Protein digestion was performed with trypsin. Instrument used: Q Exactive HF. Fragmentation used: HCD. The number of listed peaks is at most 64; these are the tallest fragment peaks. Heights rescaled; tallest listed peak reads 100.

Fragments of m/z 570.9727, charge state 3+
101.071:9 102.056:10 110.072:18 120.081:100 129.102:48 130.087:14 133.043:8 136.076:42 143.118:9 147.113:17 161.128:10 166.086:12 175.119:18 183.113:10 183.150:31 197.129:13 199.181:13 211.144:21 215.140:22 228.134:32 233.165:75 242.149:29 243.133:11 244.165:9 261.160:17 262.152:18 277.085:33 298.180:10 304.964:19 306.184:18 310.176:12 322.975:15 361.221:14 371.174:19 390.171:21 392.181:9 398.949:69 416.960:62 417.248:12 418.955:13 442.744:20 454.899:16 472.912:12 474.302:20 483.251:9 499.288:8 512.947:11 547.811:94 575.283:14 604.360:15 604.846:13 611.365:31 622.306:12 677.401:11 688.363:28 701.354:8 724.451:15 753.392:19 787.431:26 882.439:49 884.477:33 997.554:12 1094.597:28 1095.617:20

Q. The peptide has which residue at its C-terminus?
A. The residue is arginine (R).

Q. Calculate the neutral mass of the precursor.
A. It comes to 1709.896 Da, via (m/z − 1.00728) × 3.

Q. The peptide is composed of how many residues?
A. The peptide is 15 residues long.

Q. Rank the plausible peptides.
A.
- AGVM[+15.9949]ELPLC[+57.0215]IHLVSR (prob. 99%)

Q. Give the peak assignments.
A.
101.071,a2
102.056,E immonium
110.072,H immonium
133.043,C(cam) immonium
175.119,y1
228.134,b3
262.152,y2
306.184,y5 2+
361.221,y3
371.174,int PLC[+57.0215]
390.171,int M[+15.9949]EL
442.744,y7 2+
474.302,y4
499.288,y8 2+
547.811,y9 2+
604.360,y10 2+
611.365,y5
724.451,y6
884.477,y7
997.554,y8
1094.597,y9

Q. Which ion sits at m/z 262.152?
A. m/z 262.152: y2, the last 2 residues (SR), charge 1+.

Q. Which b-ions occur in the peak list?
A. b3.

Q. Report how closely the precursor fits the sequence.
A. Using the theoretical m/z of 570.9725, one obtains an error of +0.3 ppm.

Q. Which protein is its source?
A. Ribosomal protein L10.e (H312_01170, A0A059F2J4), residues 41 to 55.